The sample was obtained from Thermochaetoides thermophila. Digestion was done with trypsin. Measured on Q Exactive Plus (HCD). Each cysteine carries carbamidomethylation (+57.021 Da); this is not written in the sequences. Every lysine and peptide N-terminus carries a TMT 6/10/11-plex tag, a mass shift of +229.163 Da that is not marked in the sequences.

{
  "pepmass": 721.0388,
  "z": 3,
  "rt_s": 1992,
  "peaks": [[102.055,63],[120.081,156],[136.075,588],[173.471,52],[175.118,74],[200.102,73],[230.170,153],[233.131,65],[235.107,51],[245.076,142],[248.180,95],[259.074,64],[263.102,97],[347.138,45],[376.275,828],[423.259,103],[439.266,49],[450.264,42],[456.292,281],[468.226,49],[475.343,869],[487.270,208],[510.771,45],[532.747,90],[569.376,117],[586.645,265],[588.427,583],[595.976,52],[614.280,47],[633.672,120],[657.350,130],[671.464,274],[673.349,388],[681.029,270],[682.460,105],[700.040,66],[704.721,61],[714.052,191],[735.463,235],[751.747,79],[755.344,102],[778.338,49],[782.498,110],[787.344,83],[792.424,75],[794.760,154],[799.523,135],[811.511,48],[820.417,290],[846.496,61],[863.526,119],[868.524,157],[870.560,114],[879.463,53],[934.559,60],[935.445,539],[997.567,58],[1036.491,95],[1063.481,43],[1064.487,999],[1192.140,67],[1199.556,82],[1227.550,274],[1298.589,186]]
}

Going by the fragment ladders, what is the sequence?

Neutral mass 2160.095 Da (precursor m/z 721.0388, 3+).

y series (read from the C-terminus; start 19.018, water plus a proton):
y1 376.275: +357.257 = K(+229.16)
y2 475.343: +99.068 = V
y3 588.427: +113.084 = L/I
y4 735.463: +147.036 = M(+15.99)
y5 863.526: +128.063 = Q
y6 934.559: +71.033 = A
From the final y ion to the whole peptide (MH+): 1226.54 = a gap (residues unknown)

b fragments, read from the N-terminus, starting with one proton (1.007):
b(n) 487.270: +486.263 = a mass that would fit A + W, or C(+57.02) + P, or E + Q, after taking off the terminal +229.16
b(n) 673.349: +186.079 = W
b(n) 820.417: +147.068 = F
b(n) 935.445: +115.028 = D
b(n) 1064.487: +129.042 = E
b(n) 1227.550: +163.063 = Y
b(n) 1298.589: +71.039 = A

The steps fix (486.263 Da)WFDEYAQM[Oxidation]LVK, where a mass stands for residues that they leave open. L = Leu or Ile.

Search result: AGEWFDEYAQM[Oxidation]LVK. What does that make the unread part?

[TMT6plex]-AGE accounts for the 486.263 gap (calc. 486.264).
Whole peptide: calculated 2160.097 Da, measured 2160.095.

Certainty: firm, 99%
Peak identities: {"376.275": "y1", "475.343": "y2", "588.427": "y3", "735.463": "y4", "863.526": "y5", "934.559": "y6", "487.270": "b3", "673.349": "b4", "820.417": "b5", "935.445": "b6", "1064.487": "b7", "1227.550": "b8", "1298.589": "b9", "671.464": "y4-CH4SO", "799.523": "y5-CH4SO", "846.496": "y5-NH3", "870.560": "y6-CH4SO", "792.424": "a5", "1036.491": "a7", "1199.556": "a8", "200.102": "int AQ", "235.107": "int YA", "245.076": "int DE", "263.102": "int FD", "347.138": "int AQM[Oxidation]", "102.055": "immonium E", "120.081": "immonium F", "136.075": "immonium Y", "230.170": "cleaved tag"}